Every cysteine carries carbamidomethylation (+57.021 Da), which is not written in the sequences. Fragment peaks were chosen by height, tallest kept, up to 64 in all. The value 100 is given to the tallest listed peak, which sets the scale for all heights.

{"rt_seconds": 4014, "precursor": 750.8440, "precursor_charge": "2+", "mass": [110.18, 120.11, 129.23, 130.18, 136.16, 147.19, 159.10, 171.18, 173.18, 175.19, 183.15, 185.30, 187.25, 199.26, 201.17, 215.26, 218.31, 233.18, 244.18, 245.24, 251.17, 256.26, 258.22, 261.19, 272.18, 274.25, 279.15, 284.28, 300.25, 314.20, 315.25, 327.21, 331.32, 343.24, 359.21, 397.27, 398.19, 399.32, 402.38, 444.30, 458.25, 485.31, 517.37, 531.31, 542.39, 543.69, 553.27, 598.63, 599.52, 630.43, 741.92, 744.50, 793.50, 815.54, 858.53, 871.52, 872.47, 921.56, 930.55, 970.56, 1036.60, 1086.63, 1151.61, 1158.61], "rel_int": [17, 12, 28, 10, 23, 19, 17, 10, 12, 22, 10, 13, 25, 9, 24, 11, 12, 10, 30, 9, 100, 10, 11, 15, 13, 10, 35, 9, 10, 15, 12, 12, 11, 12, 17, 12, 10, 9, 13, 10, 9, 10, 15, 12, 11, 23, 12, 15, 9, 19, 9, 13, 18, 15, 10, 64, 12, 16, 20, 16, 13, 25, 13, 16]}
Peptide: DYADDGAYIDALAK (99%)
Modifications: none
Calculated mass: 1499.6780 Da
Mass error: -3.0 ppm
Explained intensity: 44%
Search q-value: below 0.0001
Peak labels: 129.23: y1-H2O; 136.16: immonium Y; 147.19: y1; 201.17: y2-NH3; 218.31: y2; 251.17: a2; 261.19: b2-H2O; 279.15: b2; 331.32: y3; 397.27: y7^2+; 402.38: y4; 517.37: y5; 630.43: y6; 741.92: p-H2O^2+; 793.50: y7; 871.52: b8; 872.47: b8 isotope; 921.56: y9; 1036.60: y10; 1151.61: y11

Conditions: Experimental condition: organism: Salmonella enterica serovar Typhimurium; material: cells; medium: M9CA medium with glucose. For digestion, trypsin was used. Spectra were acquired on Orbitrap Fusion Lumos. Fragment m/z values are accurate only to about 0.5.